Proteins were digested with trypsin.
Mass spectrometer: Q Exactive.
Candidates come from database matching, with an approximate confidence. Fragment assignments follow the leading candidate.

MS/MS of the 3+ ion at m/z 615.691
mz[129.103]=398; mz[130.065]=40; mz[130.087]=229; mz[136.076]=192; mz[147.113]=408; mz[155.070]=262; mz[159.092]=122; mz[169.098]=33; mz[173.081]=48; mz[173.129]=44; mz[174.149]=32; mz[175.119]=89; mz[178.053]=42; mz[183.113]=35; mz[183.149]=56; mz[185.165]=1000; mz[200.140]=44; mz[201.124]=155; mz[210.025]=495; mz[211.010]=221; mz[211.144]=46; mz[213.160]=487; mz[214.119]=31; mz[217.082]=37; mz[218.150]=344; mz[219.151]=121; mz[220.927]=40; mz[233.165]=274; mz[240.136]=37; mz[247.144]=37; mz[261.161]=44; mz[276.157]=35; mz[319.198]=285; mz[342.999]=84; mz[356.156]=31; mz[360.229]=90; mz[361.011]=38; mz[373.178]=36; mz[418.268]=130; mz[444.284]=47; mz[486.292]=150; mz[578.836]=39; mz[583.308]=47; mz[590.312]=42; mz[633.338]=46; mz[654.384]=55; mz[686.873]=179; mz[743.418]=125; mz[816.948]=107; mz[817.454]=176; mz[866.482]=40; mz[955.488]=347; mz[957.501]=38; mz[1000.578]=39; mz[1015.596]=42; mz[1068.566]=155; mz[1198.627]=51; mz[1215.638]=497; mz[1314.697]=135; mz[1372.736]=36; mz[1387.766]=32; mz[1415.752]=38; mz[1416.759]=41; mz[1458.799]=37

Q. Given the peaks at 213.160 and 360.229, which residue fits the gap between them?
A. Observed 147.069, residue mass 147.068, matched to phenylalanine (F).

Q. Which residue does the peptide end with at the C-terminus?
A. It is lysine (K).

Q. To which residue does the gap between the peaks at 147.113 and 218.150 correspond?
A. A gap of 71.037 fits alanine (A), residue mass 71.037.

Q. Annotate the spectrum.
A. 147.113 = y(1) +K; 218.150 = y(2) +A; 319.198 = y(3) +T; 418.268 = y(4) +V; 590.312 = y(6) +GD; 1000.578 = y(10); 578.836 = y(11)^2 +R; 1372.736 = y(13) +SE; 686.873 = y(13)^2; 743.418 = y(14)^2 +L; 816.948 = y(15)^2 +F; 866.482 = y(16)^2 +V; 213.160 = b(2) +IV; 360.229 = b(3) +F; 129.103 = y(1)-H2O; 130.087 = y(1)-NH3; 200.140 = y(2)-H2O; 201.124 = y(2)-NH3; 185.165 = a(2); 183.149 = internal PL-CO; 211.144 = internal PL; 217.082 = internal SE; 219.151 = internal VF-CO; 233.165 = internal FL-CO; 247.144 = internal VF; 261.161 = internal FL; 583.308 = internal PLSLGD; 817.454 = y(15)^2+i

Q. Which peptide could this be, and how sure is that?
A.
  IVFLSERPLSLGDVTAK	very high

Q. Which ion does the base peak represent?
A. The peak at m/z 185.165 is the ion a(2), which here means the first 2 residues (IV), charge 1+, minus CO.